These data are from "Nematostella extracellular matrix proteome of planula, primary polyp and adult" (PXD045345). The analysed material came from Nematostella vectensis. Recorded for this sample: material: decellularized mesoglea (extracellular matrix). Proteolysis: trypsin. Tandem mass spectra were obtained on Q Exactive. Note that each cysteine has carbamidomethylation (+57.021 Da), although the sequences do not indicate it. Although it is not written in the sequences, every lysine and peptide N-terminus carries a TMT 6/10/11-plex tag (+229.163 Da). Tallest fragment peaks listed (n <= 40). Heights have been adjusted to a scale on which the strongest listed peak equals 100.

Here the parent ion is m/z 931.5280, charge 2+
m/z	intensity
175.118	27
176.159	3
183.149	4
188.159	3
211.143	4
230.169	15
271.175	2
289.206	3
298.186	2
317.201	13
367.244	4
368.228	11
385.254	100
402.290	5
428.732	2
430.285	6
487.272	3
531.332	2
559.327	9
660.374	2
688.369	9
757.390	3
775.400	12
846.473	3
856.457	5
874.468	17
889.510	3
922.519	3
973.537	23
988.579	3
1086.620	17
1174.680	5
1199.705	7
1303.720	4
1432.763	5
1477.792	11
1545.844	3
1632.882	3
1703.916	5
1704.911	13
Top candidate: SIEESVVLIYDPLR
Conf.: 99%
Mods: only the fixed ones
Monoisotopic mass: 1861.0400 Da
Mass error: +0.8 ppm
Share of listed intensity explained: 91%
Backbone bonds with an ion: 11 of 13
Protein match: Eukaryotic translation initiation factor 3 subunit H (v1g168210, A7SA47)
Position in protein: 123-136
Species: Nematostella vectensis
Precursor neutral mass: 1861.041 Da
Order not fixed by the main ion series: Y10-D11, P12-L13
Fragment ions:
- 175.118: y1
- 183.149: int PL-CO
- 211.143: int PL
- 230.169: tag ion
- 271.175: y2-NH3
- 289.206: a1
- 317.201: b1
- 367.244: y3-H2O
- 368.228: y3-NH3
- 385.254: y3
- 402.290: a2
- 430.285: b2
- 531.332: a3
- 559.327: b3
- 660.374: a4
- 688.369: b4
- 757.390: b5-H2O
- 775.400: b5
- 846.473: a6
- 856.457: b6-H2O
- 874.468: b6
- 889.510: y7
- 922.519: prec-H2O²⁺
- 973.537: b7
- 988.579: y8
- 1086.620: b8
- 1174.680: y10
- 1199.705: b9
- 1303.720: y11
- 1432.763: y12
- 1477.792: b11
- 1545.844: y13